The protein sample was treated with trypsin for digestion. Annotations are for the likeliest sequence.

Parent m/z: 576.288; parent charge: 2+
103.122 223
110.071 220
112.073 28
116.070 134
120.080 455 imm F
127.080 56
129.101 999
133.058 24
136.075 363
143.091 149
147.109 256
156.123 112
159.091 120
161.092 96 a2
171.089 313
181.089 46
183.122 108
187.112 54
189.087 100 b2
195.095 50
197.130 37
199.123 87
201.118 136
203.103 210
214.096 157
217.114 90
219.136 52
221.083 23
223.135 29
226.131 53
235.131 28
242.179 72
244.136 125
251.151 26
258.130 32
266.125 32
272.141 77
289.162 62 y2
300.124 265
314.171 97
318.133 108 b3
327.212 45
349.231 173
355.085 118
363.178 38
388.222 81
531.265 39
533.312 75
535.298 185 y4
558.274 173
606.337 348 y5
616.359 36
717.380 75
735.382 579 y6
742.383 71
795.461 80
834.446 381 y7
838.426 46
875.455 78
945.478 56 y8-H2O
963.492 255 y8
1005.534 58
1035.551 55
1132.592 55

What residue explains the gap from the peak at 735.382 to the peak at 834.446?
Observed difference: 99.064. Matching residue: valine (V). Residue mass: 99.068.

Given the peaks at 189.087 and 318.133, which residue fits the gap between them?
The two peaks differ by 129.046; this matches glutamate (E), residue mass 129.043.

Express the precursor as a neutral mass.
1150.561 Da, the result of (m/z minus 1.00728) times 2.

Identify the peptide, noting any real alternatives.
STEVEAFVNR - near certain, 99%

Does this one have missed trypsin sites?
No, none.